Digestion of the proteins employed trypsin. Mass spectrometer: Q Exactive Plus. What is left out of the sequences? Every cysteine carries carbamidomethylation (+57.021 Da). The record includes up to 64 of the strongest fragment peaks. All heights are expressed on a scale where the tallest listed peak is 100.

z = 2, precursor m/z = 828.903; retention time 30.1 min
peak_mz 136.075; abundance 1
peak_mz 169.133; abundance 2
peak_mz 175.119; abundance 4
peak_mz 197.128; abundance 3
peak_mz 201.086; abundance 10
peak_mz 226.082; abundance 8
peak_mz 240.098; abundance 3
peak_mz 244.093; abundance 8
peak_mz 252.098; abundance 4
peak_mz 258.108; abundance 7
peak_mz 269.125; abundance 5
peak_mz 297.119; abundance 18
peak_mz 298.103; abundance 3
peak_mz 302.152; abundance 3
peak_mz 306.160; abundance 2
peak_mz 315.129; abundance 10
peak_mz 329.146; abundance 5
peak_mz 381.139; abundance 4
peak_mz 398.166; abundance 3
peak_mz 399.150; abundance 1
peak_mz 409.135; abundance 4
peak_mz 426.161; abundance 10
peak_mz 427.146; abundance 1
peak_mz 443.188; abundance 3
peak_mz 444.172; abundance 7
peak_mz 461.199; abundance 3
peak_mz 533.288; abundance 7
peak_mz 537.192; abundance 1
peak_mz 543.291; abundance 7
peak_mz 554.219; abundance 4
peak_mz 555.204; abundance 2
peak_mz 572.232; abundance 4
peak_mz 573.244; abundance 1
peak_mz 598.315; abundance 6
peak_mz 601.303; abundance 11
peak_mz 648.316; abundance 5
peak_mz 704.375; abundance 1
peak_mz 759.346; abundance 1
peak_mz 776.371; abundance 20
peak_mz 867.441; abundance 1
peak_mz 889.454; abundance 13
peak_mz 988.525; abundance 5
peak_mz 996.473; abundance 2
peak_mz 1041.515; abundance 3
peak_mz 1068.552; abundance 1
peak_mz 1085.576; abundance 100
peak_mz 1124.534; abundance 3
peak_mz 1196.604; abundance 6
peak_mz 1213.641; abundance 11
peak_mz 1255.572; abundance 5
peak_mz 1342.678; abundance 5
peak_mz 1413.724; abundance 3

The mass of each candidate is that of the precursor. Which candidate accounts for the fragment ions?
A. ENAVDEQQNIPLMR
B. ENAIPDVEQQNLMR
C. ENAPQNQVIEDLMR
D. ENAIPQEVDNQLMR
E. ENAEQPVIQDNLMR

Option E, ENAEQPVIQDNLMR. b and y ions matched: 6 for A, 9 for B, 6 for C, 8 for D and 16 for E.

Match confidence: very strong
Assignments: 169.13: internal PV-CO, 175.12: y1+, 197.13: internal PV, 201.09: internal AE, 226.08: b2-H2O+, 240.10: internal EQ-H2O, 244.09: b2+, 258.11: internal EQ, 297.12: b3-H2O+, 298.10: b3-NH3+, 306.16: y2+, 315.13: b3+, 329.15: internal AEQ, 426.16: b4-H2O+, 427.15: b4-NH3+, 443.19: internal NAEQ, 444.17: b4+, 533.29: y4+, 543.29: y9++, 554.22: b5-H2O+, 555.20: b5-NH3+, 572.23: b5+, 598.32: y10-H2O++, 648.32: y5+, 759.35: y6-NH3+, 776.37: y6+, 889.45: y7+, 988.53: y8+, 1068.55: y9-NH3+, 1085.58: y9+, 1196.60: y10-NH3+, 1213.64: y10+, 1342.68: y11+, 1413.72: y12+